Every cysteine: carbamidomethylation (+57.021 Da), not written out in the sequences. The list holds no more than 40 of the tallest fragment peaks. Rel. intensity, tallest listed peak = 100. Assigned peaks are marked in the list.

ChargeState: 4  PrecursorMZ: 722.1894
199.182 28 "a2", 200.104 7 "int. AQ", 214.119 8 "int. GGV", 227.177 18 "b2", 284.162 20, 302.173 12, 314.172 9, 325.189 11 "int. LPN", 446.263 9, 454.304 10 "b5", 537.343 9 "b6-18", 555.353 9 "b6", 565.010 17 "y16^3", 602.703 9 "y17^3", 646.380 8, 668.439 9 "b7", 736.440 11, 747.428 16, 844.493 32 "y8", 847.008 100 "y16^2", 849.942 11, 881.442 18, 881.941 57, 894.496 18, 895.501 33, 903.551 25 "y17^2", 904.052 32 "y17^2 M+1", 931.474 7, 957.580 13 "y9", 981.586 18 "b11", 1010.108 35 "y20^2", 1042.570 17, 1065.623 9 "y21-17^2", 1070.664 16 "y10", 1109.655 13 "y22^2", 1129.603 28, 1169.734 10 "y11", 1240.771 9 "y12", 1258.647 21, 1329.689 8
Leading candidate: LLAGVTIAQGGVLPNIQAVLLPKKTAGDK
Conf.: 99%
Theoretical neutral mass: 2884.7114 Da; Precursor mass error: +5.9 ppm; Intensity explained: 60%; Bond coverage: 13 of 28; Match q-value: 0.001

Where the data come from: Sample details: organism: Montipora capitata; material: skeletal matrix; treatment: non-bleached. Digestion of the proteins employed trypsin. Which instrument and fragmentation? Q Exactive and HCD.